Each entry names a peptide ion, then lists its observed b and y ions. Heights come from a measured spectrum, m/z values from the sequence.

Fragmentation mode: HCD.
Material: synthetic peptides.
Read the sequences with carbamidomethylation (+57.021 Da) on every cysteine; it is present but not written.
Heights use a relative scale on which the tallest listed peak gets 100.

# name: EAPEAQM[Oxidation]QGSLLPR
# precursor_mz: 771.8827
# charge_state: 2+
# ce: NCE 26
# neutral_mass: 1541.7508
175.119 <1> y(1)
272.172 <22> y(2)
298.140 <5> b(3)
385.256 <8> y(3)
498.219 <2> b(5)
498.340 <2> y(4)
558.795 <2> y(10) 2+
585.372 <2> y(5)
642.393 <7> y(6)
671.843 <100> y(12) 2+
707.361 <3> y(13) 2+
770.452 <6> y(7)
917.487 <9> y(8)
1045.546 <8> y(9)
1116.583 <7> y(10)
1245.626 <2> y(11)
1271.594 <2> b(12)
1342.678 <2> y(12)

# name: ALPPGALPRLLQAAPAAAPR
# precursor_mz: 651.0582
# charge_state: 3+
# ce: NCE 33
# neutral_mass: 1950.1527
175.119 <2> y(1)
185.128 <3> b(2)
272.172 <1> y(2)
291.672 <11> y(6) 2+
327.190 <2> y(7) 2+
414.246 <2> y(4)
436.255 <2> b(5)
485.283 <3> y(5)
582.336 <25> y(6)
653.373 <3> y(7)
666.399 <15> y(13) 2+
722.941 <5> y(14) 2+
724.410 <3> y(8)
758.460 <5> y(15) 2+
786.970 <34> y(16) 2+
835.497 <100> y(17) 2+
852.469 <2> y(9)
884.023 <16> y(18) 2+

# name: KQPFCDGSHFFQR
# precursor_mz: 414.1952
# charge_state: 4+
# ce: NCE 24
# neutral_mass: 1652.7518
175.119 <10> y(1)
251.145 <3> b(4) 2+
257.161 <8> b(2)
303.178 <6> y(2)
331.160 <3> b(5) 2+
354.214 <24> b(3)
367.690 <25> y(5) 2+
385.166 <5> y(9) 3+
411.206 <7> y(6) 2+
439.717 <46> y(7) 2+
450.246 <20> y(3)
466.540 <18> y(11) 3+
497.230 <100> y(8) 2+
501.282 <24> b(4)
577.246 <52> y(9) 2+
597.314 <30> y(4)
650.780 <10> y(10) 2+
734.373 <6> y(5)
821.405 <2> y(6)
878.427 <3> y(7)
993.454 <1> y(8)

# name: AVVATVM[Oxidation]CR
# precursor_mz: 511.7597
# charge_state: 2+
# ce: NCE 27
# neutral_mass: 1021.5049
171.113 <74> b(2)
175.119 <2> y(1)
270.181 <33> b(3)
291.130 <1> y(4) 2+
335.150 <5> y(2)
341.218 <7> b(4)
341.654 <10> y(5) 2+
377.173 <5> y(6) 2+
426.707 <19> y(7) 2+
442.266 <2> b(5)
476.241 <2> y(8) 2+
482.185 <18> y(3)
581.253 <24> y(4)
682.301 <72> y(5)
753.338 <100> y(6)
852.407 <72> y(7)

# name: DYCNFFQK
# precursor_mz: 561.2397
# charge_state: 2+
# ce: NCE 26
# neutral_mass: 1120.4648
147.113 <17> y(1)
275.171 <10> y(2)
279.098 <19> b(2)
422.195 <16> y(6) 2+
422.240 <13> y(3)
439.128 <11> b(3)
503.726 <8> y(7) 2+
553.171 <2> b(4)
569.308 <15> y(4)
683.351 <40> y(5)
700.240 <9> b(5)
843.382 <100> y(6)
847.308 <2> b(6)

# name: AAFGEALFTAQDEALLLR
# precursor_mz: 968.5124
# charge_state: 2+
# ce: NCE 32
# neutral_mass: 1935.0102
143.081 <5> b(2)
175.119 <20> y(1)
288.203 <14> y(2)
290.150 <9> b(3)
347.171 <9> b(4)
401.287 <18> y(3)
476.214 <20> b(5)
514.371 <9> y(4)
547.251 <28> b(6)
585.408 <17> y(5)
638.848 <1> y(11) 2+
660.335 <14> b(7)
714.451 <30> y(6)
807.404 <3> b(8)
829.478 <19> y(7)
908.451 <1> b(9)
957.536 <27> y(8)
1028.573 <49> y(9)
1129.621 <86> y(10)
1276.690 <100> y(11)
1389.774 <39> y(12)
1460.811 <25> y(13)
1589.853 <3> y(14)
1646.875 <6> y(15)

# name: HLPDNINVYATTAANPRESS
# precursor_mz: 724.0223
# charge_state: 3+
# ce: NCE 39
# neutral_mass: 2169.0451
106.050 <6> y(1)
193.082 <3> y(2)
251.150 <100> b(2)
289.140 <3> b(5) 2+
345.682 <20> b(6) 2+
402.704 <26> b(7) 2+
452.238 <23> b(8) 2+
463.230 <12> b(4)
478.226 <8> y(4)
533.769 <4> b(9) 2+
569.288 <5> b(10) 2+
575.278 <90> y(5)
577.273 <98> b(5)
689.321 <56> y(6)
690.357 <62> b(6)
760.358 <90> y(7)
804.400 <95> b(7)
831.396 <69> y(8)
903.468 <76> b(8)
932.443 <44> y(9)
1033.491 <46> y(10)
1066.532 <9> b(9)
1104.528 <38> y(11)
1137.569 <5> b(10)
1267.591 <18> y(12)

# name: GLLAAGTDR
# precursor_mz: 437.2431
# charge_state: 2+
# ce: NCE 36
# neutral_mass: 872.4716
171.113 <24> b(2)
175.119 <44> y(1)
284.197 <19> b(3)
290.146 <3> y(2)
355.234 <2> b(4)
391.194 <4> y(3)
448.215 <38> y(4)
519.252 <83> y(5)
590.289 <100> y(6)
703.373 <30> y(7)

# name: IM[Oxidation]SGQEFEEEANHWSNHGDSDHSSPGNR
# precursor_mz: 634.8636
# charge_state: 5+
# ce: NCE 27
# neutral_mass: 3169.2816
175.119 <4> y(1)
222.122 <13> y(4) 2+
261.127 <33> b(2)
346.183 <2> y(3)
348.159 <7> b(3)
377.683 <13> y(7) 2+
405.180 <10> b(4)
422.513 <2> y(12) 3+
443.236 <51> y(4)
478.713 <11> y(9) 2+
530.268 <28> y(5)
533.239 <17> b(5)
536.226 <4> y(10) 2+
551.565 <5> y(15) 3+
564.737 <25> y(11) 2+
597.251 <12> y(16) 3+
617.300 <33> y(6)
633.266 <10> y(12) 2+
635.265 <100> y(17) 3+
658.944 <29> y(18) 3+
662.281 <55> b(6)
690.288 <8> y(13) 2+
701.959 <43> y(19) 3+
733.804 <16> y(14) 2+
738.964 <30> b(19) 3+
744.973 <90> y(20) 3+
754.359 <8> y(7)
787.987 <80> y(21) 3+
806.317 <2> b(21) 3+
809.350 <13> b(7)
826.843 <16> y(15) 2+
837.010 <64> y(22) 3+
880.024 <34> y(23) 3+
881.014 <20> b(23) 3+
895.373 <8> y(16) 2+
896.368 <5> b(15) 2+
938.392 <6> b(8)
941.717 <5> y(25) 3+
942.376 <8> b(25) 3+
952.394 <5> y(17) 2+
953.389 <2> b(16) 2+
956.418 <4> y(9)
970.728 <4> y(26) 3+
987.913 <5> y(18) 2+
1052.434 <5> y(19) 2+
1181.477 <2> y(21) 2+

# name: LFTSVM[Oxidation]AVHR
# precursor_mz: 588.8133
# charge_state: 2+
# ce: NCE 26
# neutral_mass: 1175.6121
175.119 <18> y(1)
261.160 <51> b(2)
312.178 <24> y(2)
315.163 <1> y(5) 2+
362.207 <16> b(3)
364.697 <4> y(6) 2+
408.213 <13> y(7) 2+
411.246 <10> y(3)
449.239 <3> b(4)
458.737 <100> y(8) 2+
482.283 <15> y(4)
532.271 <44> y(9) 2+
548.308 <9> b(5)
629.319 <40> y(5)
695.343 <2> b(6)
728.387 <18> y(6)
766.380 <2> b(7)
815.419 <39> y(7)
865.449 <3> b(8)
916.467 <89> y(8)
1002.508 <6> b(9)
1063.535 <5> y(9)

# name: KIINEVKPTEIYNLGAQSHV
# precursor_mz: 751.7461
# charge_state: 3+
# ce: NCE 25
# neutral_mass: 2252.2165
118.086 <6> y(1)
242.186 <13> b(2)
255.145 <24> y(2)
342.177 <17> y(3)
355.270 <15> b(3)
470.236 <10> y(4)
494.746 <7> y(9) 2+
512.313 <4> b(9) 2+
541.273 <15> y(5)
576.835 <23> b(10) 2+
598.294 <100> y(6)
633.377 <41> b(11) 2+
697.424 <43> b(6)
711.378 <41> y(7)
714.909 <45> b(12) 2+
771.930 <30> b(13) 2+
778.907 <14> y(14) 2+
828.472 <52> b(14) 2+
949.984 <24> y(17) 2+
956.531 <5> b(17) 2+
988.485 <45> y(9)
1000.047 <11> b(18) 2+
1006.526 <46> y(18) 2+
1063.068 <26> y(19) 2+
1101.569 <13> y(10)
1428.712 <5> y(13)